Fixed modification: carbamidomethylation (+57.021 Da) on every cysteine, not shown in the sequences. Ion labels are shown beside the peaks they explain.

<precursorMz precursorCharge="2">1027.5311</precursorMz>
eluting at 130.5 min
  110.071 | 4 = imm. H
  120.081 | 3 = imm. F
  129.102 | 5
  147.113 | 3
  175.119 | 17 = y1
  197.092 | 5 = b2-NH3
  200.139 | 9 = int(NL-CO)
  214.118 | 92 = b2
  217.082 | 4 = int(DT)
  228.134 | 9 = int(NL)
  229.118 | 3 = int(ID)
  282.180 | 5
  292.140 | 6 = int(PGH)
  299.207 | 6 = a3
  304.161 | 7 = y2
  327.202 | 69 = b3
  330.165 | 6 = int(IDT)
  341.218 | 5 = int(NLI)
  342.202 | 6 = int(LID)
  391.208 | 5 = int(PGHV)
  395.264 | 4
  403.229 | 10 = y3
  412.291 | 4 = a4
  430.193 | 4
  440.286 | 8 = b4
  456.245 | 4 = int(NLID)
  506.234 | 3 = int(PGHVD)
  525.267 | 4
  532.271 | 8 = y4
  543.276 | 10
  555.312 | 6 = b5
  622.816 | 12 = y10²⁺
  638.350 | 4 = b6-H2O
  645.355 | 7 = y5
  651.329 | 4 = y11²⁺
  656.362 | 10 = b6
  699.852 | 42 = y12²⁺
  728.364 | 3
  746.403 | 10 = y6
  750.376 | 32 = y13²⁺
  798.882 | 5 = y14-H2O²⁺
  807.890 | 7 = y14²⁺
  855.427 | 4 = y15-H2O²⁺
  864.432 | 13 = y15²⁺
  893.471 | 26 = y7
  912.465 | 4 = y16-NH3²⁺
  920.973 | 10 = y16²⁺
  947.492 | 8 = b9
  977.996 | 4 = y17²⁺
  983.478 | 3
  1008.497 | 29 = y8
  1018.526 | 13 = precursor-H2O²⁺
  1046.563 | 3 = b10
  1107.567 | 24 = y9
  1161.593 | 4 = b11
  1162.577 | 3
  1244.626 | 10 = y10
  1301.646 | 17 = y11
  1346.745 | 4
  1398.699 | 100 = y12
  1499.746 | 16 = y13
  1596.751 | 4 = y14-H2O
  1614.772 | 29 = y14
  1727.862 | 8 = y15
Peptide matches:
1. VNLIDTPGHVDFTLEVER (prob. 98%)
Modifications: none
Elemental formula: C91H144N24O30
Calculated mass: 2053.0480 Da
Precursor error: -0.2 ppm
Intensity explained: 94%
Bonds covered: 17 of 17

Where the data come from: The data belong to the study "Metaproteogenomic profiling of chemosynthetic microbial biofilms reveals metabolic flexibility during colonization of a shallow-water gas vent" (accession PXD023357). Sample conditions: organism: microbial mat metagenome (Epsilon- and Gammaproteobacteria); material: filamentous microbial biofilm; setting: shallow-water marine gas vent, about 3 m depth; extract: total protein, Laemmli buffer and urea, in-gel trypsin digest; method: label-free nanoLC-MS/MS, C18, Q Exactive HF, data-dependent acquisition. Digestion protease: trypsin.